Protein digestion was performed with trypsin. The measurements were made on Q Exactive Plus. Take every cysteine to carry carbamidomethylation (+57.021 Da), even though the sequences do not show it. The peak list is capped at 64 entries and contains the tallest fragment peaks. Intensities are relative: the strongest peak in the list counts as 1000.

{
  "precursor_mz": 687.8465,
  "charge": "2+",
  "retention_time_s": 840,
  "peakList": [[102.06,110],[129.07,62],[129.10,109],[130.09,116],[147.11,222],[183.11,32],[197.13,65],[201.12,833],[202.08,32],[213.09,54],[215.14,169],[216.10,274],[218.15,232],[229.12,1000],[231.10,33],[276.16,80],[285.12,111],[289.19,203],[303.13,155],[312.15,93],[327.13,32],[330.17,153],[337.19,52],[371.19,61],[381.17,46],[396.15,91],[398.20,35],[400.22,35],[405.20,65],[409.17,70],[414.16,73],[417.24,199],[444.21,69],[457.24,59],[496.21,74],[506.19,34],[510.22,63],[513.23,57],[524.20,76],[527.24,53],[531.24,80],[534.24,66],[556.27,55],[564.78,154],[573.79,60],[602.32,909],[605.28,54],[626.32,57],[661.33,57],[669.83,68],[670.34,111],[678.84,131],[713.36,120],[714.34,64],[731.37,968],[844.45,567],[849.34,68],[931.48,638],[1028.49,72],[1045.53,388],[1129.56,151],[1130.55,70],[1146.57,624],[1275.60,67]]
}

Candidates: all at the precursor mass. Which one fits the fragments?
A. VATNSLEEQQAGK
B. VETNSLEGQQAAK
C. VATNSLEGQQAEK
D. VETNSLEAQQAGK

Candidate B, VETNSLEGQQAAK. How many b and y ions match? 2 for A, 15 for B, 4 for C and 13 for D.

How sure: 99%
Annotation: 102.06: E immonium | 129.10: y1-18 | 130.09: y1-17 | 147.11: y1 | 201.12: a2 | 202.08: int(NS) | 213.09: int(ET-18) | 216.10: int(TN) | 218.15: y2 | 229.12: b2 | 231.10: int(ET) | 285.12: int(TNS-18) | 289.19: y3 | 303.13: int(TNS) | 312.15: b3-18 | 330.17: b3 | 400.22: y4-17 | 417.24: y4 | 444.21: b4 | 457.24: y9-18(2+) | 513.23: b5-18 | 531.24: b5 | 564.78: y11-18(2+) | 573.79: y11(2+) | 602.32: y6 | 626.32: b6-18 | 678.84: p-18(2+) | 713.36: y7-18 | 714.34: y7-17 | 731.37: y7 | 844.45: y8 | 931.48: y9 | 1028.49: y10-17 | 1045.53: y10 | 1146.57: y11